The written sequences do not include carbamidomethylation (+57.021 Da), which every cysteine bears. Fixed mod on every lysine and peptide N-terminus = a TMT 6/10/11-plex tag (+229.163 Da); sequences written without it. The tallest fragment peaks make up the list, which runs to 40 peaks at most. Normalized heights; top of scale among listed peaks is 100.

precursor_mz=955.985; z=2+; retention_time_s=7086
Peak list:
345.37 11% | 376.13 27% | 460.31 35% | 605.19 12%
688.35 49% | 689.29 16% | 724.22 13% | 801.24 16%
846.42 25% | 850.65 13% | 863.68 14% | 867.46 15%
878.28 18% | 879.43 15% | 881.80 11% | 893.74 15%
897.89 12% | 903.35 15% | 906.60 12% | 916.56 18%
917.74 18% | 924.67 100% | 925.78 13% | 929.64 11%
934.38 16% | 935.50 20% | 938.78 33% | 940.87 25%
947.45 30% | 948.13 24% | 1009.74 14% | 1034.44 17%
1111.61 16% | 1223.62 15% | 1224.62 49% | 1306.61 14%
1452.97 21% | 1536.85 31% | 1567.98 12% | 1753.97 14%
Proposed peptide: DDIDLTMCLNDK (prob. 0.99)
Calculated mass: 1909.9531 Da | Share of listed intensity explained: 25% | Backbone bonds with an ion: 7 of 11 | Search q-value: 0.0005 | Protein match: Hect e3 ubiquitin (PAPYR_3196, A0ABQ8UT78) | Organism: Paratrimastix pyriformis | Neutral mass: 1909.955 Da
Ions assigned: 345.37 is b1; 376.13 is y1; 460.31 is b2; 605.19 is y3; 688.35 is b4; 689.29 is b4 M+1; 801.24 is b5; 878.28 is y5; 1223.62 is y8; 1306.61 is b9

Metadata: The sample derives from Paratrimastix pyriformis. Conditions of this sample: material: cells; tmt channels: differential centrifugation subcellular fractions (LOPIT). The proteins had been digested by trypsin. The mass spectrometer used was Orbitrap Fusion, with CID as the fragmentation method. The fragment scans are low resolution (about ±0.5 m/z).